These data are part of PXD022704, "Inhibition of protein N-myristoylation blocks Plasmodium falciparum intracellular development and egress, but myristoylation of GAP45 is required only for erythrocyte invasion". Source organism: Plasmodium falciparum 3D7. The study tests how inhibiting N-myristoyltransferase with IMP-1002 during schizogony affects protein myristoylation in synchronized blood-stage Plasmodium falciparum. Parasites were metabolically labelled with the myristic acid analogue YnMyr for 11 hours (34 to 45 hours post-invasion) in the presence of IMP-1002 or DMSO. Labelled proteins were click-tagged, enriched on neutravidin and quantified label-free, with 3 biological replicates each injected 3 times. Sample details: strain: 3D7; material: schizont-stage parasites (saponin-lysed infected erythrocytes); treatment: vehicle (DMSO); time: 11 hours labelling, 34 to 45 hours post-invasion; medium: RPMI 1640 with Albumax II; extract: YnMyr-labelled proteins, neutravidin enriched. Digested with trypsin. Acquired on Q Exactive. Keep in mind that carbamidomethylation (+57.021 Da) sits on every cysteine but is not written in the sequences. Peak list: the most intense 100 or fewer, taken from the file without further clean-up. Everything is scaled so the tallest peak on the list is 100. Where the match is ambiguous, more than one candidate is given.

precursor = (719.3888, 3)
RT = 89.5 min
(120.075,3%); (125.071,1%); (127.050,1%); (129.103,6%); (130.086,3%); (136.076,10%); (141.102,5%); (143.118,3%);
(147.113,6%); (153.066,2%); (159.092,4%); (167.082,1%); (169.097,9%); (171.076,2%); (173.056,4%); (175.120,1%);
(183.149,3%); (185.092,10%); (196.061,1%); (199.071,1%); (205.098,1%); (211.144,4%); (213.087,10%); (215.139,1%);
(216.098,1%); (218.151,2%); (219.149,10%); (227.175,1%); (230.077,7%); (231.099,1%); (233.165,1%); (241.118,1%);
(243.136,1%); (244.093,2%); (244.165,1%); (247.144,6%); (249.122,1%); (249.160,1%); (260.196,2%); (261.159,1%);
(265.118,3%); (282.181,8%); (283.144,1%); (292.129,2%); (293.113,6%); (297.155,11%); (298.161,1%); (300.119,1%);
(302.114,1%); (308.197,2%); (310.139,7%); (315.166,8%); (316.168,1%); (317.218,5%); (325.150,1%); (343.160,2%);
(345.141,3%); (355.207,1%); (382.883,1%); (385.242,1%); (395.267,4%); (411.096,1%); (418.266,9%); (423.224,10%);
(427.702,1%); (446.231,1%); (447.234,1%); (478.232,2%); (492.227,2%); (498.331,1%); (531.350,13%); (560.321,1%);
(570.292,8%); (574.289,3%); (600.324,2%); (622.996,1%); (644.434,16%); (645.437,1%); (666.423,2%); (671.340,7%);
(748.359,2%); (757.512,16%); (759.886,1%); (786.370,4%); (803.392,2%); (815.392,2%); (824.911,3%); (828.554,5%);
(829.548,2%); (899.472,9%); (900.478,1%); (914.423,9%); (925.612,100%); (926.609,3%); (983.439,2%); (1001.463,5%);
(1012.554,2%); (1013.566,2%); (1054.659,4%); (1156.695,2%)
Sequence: DPPLFTDQSTEPALLITGIK (prob. 99%)
Modifications: none | Molecular formula: C98H158N22O32 | Precursor mass error: +1.5 ppm | Matched intensity: 69% | Cleavages seen: 18 of 19 | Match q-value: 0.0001 | Protein match: ATP synthase subunit beta (PF3D7_1235700, Q8I0V2) | Residues whose order the peaks leave open: D1-P2
Peaks accounted for: 129.103 y(1)-H2O, 130.086 y(1)-NH3, 141.102 int. PA-CO, 147.113 y(1), 169.097 int. PA, 183.149 int. PL-CO, 185.092 a(2), 211.144 int. PL, 213.087 b(2), 215.139 int. IT, 216.098 int. QS, 227.175 int. LL, 231.099 int. TE, 233.165 int. LF-CO, 244.093 int. DQ, 249.122 int. FT, 260.196 y(2), 261.159 int. LF, 282.181 int. PAL, 292.129 b(3)-H2O, 308.197 int. PPL, 310.139 b(3), 317.218 y(3), 345.141 int. TDQ, 385.242 int. LITG, 395.267 int. PALL, 418.266 y(4), 423.224 b(4), 531.350 y(5), 570.292 b(5), 574.289 int. PLFTD, 644.434 y(6), 645.437 y(6) isotope, 671.340 b(6), 757.512 y(7), 786.370 b(7), 828.554 y(8), 914.423 b(8), 925.612 y(9), 926.609 y(9) isotope, 983.439 b(9)-H2O, 1001.463 b(9), 1012.554 y(19)-NH3(2+), 1054.659 y(10)